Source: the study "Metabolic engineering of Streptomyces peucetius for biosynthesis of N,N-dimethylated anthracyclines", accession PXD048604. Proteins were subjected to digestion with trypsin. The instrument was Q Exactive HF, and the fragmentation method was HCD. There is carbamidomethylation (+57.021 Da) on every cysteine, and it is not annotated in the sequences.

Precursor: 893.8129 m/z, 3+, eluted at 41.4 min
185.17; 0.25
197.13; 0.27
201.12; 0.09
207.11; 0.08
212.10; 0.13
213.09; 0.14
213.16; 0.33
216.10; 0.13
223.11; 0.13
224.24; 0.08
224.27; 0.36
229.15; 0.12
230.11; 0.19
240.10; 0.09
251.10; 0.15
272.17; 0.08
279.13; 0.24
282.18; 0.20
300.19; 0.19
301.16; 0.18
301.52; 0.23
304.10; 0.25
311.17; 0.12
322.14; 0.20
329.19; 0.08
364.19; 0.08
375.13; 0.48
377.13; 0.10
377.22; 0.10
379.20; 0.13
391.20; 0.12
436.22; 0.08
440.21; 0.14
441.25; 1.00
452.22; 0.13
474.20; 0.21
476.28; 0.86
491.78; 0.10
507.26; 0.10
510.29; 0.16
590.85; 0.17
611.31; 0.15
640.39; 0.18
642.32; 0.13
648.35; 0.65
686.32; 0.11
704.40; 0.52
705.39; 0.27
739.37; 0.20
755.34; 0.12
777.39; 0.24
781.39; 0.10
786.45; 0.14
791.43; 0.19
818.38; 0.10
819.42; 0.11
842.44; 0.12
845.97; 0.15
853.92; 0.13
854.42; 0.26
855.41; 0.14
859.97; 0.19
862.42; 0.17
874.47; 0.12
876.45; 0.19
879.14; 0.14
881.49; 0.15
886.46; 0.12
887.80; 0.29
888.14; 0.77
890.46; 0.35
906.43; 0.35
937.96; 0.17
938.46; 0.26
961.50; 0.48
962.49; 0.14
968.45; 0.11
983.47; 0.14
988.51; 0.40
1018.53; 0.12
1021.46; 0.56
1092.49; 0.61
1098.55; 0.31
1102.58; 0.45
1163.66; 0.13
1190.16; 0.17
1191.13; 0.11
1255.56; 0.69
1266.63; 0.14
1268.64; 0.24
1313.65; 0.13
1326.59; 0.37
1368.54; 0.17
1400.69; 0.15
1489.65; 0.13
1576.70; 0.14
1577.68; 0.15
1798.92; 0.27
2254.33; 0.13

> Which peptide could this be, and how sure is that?
GSRPVRLDTVVVSSQHAADIDLTSR (0.99)

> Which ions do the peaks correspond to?
476.28 → y4
704.40 → y6
819.42 → y7
890.46 → y8
961.50 → y9
1098.55 → y10
1313.65 → y12
1400.69 → y13
1798.92 → y17
1190.16 → y22++
301.16 → b3
881.49 → b8
441.25 → b8++
491.78 → b9++
590.85 → b11++
640.39 → b12++
791.43 → b15++
859.97 → b16++
988.51 → b19++
1102.58 → b21++
1163.66 → b11-NH3
887.80 → parent-H2O+++
888.14 → parent-NH3+++
282.18 → internal TVV-H2O
300.19 → internal TVV

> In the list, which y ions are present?
y4, y6, y7, y8, y9, y10, y12, y13, y17 and y22.

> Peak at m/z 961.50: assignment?
You are looking at y9 at m/z 961.50, which corresponds to the last 9 residues (AADIDLTSR), charge 1+.